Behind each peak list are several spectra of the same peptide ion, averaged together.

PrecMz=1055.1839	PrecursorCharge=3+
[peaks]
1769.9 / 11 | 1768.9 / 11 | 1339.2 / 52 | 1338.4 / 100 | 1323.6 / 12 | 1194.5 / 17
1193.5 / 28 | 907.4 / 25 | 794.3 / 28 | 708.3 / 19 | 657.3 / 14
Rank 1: EFVLPEIDSDHIVSLFEGNSNLFWAER
Reliability: toss-up
Marked peaks: 1338.4 [y23^2+]; 1193.5 [y10]; 708.3 [y5]; 1194.5 [y10 isotope]; 1769.9 [y15 isotope]; 1768.9 [y15]

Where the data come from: Taxon: Zea mays. Fragmentation was done with HCD. Expect fragment mass errors of up to 0.5 m/z.